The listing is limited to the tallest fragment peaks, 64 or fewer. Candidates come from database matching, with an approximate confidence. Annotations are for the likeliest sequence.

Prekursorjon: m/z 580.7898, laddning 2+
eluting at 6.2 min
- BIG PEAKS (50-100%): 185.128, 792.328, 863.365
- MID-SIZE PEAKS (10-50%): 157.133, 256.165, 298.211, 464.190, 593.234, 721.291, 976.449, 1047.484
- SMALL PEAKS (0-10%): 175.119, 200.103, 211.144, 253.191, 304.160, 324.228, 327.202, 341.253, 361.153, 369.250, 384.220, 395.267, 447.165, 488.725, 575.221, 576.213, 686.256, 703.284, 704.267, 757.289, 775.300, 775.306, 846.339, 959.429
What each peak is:
mz,ion
175.119,y1
304.160,y2
464.190,y3
593.234,y4
721.291,y5
361.153,y5 2+
792.328,y6
863.365,y7
976.449,y8
488.725,y8 2+
1047.484,y9
185.128,b2
298.211,b3
369.250,b4
447.165,y3-NH3
575.221,y4-H2O
703.284,y5-H2O
704.267,y5-NH3
775.306,y6-NH3
846.339,y7-NH3
959.429,y8-NH3
157.133,a2
341.253,a4
200.103,internal-AQ
256.165,internal-ALA
327.202,internal-ALAA
384.220,internal-LAAQ
Leading candidate: LALAAQEC[Carbamidomethyl]ER
Reliability: almost certain
PTMs: carbamidomethylation on C8
Chemical formula: C47H81N15O17S
Monoisotopic mass: 1159.5656 Da
Precursor mass error: -0.4 ppm

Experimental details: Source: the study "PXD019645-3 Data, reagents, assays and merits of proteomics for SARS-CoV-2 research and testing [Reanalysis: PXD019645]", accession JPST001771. Recorded for this sample: material: cells. Digestion of the proteins employed trypsin. The spectra were recorded on Orbitrap Fusion Lumos.